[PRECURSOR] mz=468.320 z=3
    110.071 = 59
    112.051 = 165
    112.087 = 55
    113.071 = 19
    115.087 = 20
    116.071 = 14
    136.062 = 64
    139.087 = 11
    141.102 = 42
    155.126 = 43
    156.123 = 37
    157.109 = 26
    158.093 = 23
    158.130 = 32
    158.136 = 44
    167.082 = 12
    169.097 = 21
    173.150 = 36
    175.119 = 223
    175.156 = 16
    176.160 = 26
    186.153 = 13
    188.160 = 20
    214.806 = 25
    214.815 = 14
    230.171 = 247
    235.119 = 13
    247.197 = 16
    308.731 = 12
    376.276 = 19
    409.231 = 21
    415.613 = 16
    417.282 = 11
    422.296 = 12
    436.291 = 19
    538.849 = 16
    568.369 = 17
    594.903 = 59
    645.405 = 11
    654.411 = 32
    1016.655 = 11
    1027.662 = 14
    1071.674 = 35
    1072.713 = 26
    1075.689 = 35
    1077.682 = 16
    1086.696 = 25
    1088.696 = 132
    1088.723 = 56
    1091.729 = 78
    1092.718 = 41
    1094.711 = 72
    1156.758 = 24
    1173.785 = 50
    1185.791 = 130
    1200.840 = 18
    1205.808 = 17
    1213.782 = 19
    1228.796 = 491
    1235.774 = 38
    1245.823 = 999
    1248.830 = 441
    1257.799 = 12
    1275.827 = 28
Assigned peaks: 175.12 = y1; 436.29 = b5++; 157.11 = y1-H2O; 158.09 = y1-NH3; 112.09 = imm(R-NH3); 230.17 = tag ion
Candidates:
1. [+229.1629]-GK[+229.1629]AGVK[+229.1629]R: very likely, 90%
Modified residues: a TMT 6/10/11-plex tag on the N-terminus, a TMT 6/10/11-plex tag on K2 and a TMT 6/10/11-plex tag on K6
Chemical formula: C54[13C]12H118N15[15N]3O14
Taxon: Homo sapiens
Observed mass: 1401.938 Da
Residues the ladder does not order: G1-V5

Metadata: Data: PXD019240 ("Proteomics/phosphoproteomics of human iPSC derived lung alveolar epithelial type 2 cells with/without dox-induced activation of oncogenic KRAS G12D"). Source organism: Homo sapiens. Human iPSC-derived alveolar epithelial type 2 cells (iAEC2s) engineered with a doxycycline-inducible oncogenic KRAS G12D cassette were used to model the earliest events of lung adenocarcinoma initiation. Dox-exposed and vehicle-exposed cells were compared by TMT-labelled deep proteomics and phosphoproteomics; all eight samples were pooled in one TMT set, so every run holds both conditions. Conditions of this sample: strain: iPSC line with NKX2-1 GFP and SFTPC tdTomato reporters; material: iPSC-derived alveolar epithelial type 2 cells; genotype: doxycycline-inducible KRAS G12D in AAVS1; extract: phosphopeptide enrichment; tmt mix: doxycycline vs vehicle. Cleavage enzyme: trypsin. The mass spectrometer used for acquisition was Q Exactive HF-X. These are deconvoluted peaks, so an ion of higher charge, the precursor included, can appear at its 1+ m/z.